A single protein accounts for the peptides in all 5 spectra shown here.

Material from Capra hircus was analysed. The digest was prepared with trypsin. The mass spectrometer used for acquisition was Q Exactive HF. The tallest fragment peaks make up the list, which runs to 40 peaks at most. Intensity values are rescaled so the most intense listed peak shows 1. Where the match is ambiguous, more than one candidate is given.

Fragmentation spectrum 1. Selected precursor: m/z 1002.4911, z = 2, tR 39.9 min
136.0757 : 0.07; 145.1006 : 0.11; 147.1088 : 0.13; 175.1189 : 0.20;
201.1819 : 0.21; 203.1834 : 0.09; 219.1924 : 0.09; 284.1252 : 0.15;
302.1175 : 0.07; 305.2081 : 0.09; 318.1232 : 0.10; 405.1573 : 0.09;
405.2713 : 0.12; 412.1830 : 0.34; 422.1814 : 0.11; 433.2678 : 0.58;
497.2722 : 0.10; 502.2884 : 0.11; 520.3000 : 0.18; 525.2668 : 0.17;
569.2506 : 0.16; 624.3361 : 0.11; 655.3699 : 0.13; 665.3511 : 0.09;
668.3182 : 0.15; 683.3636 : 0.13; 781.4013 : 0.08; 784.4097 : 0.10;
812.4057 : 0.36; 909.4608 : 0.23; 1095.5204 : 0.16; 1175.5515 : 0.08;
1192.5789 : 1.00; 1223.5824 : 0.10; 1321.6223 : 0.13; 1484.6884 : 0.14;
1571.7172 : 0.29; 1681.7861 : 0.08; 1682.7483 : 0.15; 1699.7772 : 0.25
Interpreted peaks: 1192.5789 y10; 433.2678 b1; 812.4057 b4; 412.1830 internal-PGEQ; 1571.7172 y13; 909.4608 b5; 175.1189 y1; 520.3000 b2; 525.2668 internal-PGEQI; 1095.5204 b7; 569.2506 y4; 284.1252 internal-EPG; 668.3182 y5; 1484.6884 y12; 1321.6223 y11; 655.3699 a3; 683.3636 b3; 405.2713 a1; 502.2884 b2-H2O; 624.3361 internal-PGEQIV; 422.1814 y3; 318.1232 y2-NH3; 784.4097 a4; 1223.5824 b8; 665.3511 b3-H2O; 405.1573 y3-NH3; 1175.5515 y10-NH3; 781.4013 y6; 136.0757 imm(Y)
Peptide call: (itraq8)-QSYEPGEQIVFSC(cam)R
P(correct): 0.99

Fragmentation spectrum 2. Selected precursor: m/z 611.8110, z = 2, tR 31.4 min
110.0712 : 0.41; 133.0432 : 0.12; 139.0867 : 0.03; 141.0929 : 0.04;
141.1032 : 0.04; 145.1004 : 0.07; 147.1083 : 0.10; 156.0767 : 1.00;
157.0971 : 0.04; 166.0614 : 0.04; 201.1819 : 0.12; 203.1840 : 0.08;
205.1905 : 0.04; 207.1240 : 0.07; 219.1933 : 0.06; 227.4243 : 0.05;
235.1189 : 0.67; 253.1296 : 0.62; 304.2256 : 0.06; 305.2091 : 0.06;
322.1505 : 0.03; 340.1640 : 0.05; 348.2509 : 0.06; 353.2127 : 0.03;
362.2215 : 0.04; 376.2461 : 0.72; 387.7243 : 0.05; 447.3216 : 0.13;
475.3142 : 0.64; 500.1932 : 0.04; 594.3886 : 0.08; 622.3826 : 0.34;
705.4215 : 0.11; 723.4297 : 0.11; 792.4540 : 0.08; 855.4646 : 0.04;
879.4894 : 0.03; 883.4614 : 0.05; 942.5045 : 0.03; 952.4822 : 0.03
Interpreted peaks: 156.0767 y1; 376.2461 b1; 235.1189 y2-H2O; 475.3142 b2; 253.1296 y2; 110.0712 imm(H); 622.3826 b3; 447.3216 a2; 133.0432 imm(C(cam)); 723.4297 b4; 705.4215 b4-H2O; 594.3886 a3; 348.2509 a1; 305.2091 cleaved tag; 340.1640 y3; 883.4614 b5; 855.4646 a5; 500.1932 y4; 952.4822 b6-H2O; 322.1505 y3-H2O
Peptide call: (itraq8)-AVFTC(cam)SPH
P(correct): 0.99

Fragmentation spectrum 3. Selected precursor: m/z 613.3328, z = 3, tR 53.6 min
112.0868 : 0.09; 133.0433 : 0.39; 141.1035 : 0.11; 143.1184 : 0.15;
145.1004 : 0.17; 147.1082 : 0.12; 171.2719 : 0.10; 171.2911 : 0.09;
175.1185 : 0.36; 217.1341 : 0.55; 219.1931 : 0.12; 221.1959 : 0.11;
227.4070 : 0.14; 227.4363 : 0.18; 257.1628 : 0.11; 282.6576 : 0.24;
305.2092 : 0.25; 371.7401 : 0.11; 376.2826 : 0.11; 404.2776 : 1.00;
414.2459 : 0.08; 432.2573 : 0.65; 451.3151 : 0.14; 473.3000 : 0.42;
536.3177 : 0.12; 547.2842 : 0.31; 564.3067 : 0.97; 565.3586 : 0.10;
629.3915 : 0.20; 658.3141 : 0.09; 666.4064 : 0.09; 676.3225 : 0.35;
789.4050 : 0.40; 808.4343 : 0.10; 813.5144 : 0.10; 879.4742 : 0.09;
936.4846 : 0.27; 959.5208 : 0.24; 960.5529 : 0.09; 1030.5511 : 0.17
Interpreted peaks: 404.2776 b1; 564.3067 b2; 432.2573 y4; 789.4050 y7; 133.0433 imm(C(cam)); 175.1185 y1; 676.3225 y6; 547.2842 y5; 936.4846 b6; 305.2092 cleaved tag; 959.5208 y9; 1030.5511 y10; 536.3177 a2; 376.2826 a1; 257.1628 y2-NH3; 808.4343 b4; 879.4742 b5; 112.0868 imm(R-NH3); 658.3141 y6-H2O; 414.2459 y4-H2O
Peptide call: (itraq8)-VC(cam)PFAGILEN(deam)GTVR
P(correct): 0.99

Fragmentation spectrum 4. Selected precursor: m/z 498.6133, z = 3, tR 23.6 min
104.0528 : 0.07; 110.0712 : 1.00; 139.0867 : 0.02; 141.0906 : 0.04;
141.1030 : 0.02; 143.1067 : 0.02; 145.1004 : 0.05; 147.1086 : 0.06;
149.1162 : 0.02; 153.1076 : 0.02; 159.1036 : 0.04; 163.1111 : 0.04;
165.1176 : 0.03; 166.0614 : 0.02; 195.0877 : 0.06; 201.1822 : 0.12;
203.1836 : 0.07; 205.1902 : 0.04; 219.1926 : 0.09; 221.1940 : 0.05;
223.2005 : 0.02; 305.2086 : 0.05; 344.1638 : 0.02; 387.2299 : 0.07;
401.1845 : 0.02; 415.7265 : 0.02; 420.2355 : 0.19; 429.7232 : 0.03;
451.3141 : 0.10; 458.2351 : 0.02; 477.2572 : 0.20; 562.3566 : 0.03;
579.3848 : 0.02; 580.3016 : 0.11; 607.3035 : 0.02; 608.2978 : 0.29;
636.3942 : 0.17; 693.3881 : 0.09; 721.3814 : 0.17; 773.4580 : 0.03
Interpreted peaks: 110.0712 imm(H); 608.2978 b3; 477.2572 b2; 420.2355 b1; 721.3814 b4; 636.3942 y3; 580.3016 a3; 451.3141 y1; 693.3881 a4; 104.0528 imm(M); 387.2299 y4^2+; 195.0877 internal-HG; 305.2086 cleaved tag; 429.7232 b5^2+; 773.4580 y4; 458.2351 b6^2+
Peptide call: (itraq8)-N(deam)GMLHGQK(itraq8)
P(correct): 0.99

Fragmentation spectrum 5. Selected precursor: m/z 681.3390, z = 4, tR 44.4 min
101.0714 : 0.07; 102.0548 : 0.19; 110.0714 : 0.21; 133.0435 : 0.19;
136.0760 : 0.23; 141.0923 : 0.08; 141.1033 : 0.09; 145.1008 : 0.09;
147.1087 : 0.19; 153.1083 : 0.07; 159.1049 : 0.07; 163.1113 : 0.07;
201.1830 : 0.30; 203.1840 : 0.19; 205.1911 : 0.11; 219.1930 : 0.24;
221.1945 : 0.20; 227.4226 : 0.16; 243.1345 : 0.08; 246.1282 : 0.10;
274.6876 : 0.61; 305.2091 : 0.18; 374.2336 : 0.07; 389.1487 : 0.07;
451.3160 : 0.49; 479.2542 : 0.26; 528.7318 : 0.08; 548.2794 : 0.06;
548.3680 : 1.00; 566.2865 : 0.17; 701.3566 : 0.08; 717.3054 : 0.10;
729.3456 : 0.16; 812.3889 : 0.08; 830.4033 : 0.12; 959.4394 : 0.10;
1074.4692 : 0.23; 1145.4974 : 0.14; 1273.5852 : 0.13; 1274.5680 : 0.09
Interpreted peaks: 548.3680 y2; 274.6876 y2^2+; 451.3160 y1; 479.2542 b1; 1074.4692 b6; 136.0760 imm(Y); 133.0435 imm(C(cam)); 102.0548 imm(E); 305.2091 cleaved tag; 566.2865 b2; 729.3456 b3; 1145.4974 b7; 1273.5852 b8; 830.4033 b4; 959.4394 b5; 243.1345 internal-IE; 812.3889 b4-H2O; 701.3566 a3; 101.0714 imm(Q); 389.1487 internal-C(cam)ID; 548.2794 b2-H2O
Peptide call: (itraq8)-C(pam)SYTEDAQC(cam)IDGTIEIPK(itraq8)
P(correct): 0.90

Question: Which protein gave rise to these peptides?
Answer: Beta-2-glycoprotein 1 (APOH, A0A452FXZ3).

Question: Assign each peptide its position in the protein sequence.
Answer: QSYEPGEQIVFSCR (39-52), VCPFAGILENGTVR (83-96), AVFTCSPH (170-177), NGMLHGQK (298-305), CSYTEDAQCIDGTIEIPK (317-334).

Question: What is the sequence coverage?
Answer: 62 of 355 residues; coverage 17%.